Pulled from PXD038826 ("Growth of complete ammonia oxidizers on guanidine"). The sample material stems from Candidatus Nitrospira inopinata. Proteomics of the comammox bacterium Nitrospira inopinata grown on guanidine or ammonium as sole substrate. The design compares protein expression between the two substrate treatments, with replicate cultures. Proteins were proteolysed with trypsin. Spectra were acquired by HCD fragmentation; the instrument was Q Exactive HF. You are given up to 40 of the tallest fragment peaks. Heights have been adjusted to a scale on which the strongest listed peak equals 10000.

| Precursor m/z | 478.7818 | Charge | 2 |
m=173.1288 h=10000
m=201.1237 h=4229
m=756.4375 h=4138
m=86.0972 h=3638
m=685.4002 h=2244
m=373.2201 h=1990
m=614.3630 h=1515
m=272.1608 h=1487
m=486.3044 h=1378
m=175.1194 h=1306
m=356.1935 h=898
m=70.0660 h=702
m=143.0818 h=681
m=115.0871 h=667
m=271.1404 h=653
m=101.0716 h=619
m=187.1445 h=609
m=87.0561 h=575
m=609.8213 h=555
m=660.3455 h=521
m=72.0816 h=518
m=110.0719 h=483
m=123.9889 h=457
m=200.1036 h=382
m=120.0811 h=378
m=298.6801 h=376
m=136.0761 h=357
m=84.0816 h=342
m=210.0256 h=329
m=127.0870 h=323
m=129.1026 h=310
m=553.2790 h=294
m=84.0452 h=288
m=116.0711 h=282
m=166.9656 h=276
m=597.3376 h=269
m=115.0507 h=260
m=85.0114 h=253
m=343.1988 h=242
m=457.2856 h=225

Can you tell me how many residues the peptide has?
Residue count: 9.

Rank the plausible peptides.
SLAAQLPTR
ID confidence: confident, 99%
Not ruled out: nothing close

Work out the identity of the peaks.
m/z 175.12: y1 +R
m/z 373.22: y3 +PT
m/z 486.30: y4 +L
m/z 614.36: y5 +Q
m/z 685.40: y6 +A
m/z 756.44: y7 +A
m/z 201.12: b2 +SL
m/z 272.16: b3 +A
m/z 343.20: b4 +A
m/z 356.19: y3-17
m/z 597.34: y5-17
m/z 298.68: y5-18(2+)
m/z 173.13: a2
m/z 115.09: AA-28 internal
m/z 143.08: AA internal
m/z 200.10: AQ internal
m/z 271.14: AAQ internal
m/z 70.07: Imm-P
m/z 84.05: Imm-Q-17
m/z 86.10: Imm-L/I
m/z 101.07: Imm-Q